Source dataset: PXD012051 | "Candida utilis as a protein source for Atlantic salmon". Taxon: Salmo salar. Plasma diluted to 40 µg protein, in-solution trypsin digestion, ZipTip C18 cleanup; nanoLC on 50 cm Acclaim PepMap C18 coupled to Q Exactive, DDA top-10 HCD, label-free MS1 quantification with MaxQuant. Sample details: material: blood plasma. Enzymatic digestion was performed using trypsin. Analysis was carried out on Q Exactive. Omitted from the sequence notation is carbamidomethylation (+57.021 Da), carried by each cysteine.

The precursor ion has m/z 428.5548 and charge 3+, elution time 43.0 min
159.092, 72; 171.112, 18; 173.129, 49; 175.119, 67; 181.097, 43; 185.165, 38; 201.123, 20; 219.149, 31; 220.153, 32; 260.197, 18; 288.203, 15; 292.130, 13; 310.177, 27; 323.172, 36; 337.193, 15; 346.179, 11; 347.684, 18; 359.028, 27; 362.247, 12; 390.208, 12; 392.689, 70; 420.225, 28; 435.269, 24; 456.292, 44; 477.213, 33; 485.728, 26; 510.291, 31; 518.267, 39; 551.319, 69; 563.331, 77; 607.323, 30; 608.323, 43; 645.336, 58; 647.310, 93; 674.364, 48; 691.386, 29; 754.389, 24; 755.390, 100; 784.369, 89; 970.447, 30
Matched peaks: y1 = 175.119; y3 = 390.208; y4 = 518.267; y5 = 647.310; y6 = 784.369; y6^2+ = 392.689; y7 = 970.447; y7^2+ = 485.728; b2 = 201.123; y7-NH3^2+ = 477.213; a2 = 173.129; imm(W) = 159.092
Match: ISLWHEQTNR, near certain
Cleavages seen: 7 of 9; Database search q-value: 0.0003; Taxon: Salmo salar; Observed mass: 1282.643 Da; Residues the ladder does not order: I1-S2, T8-N9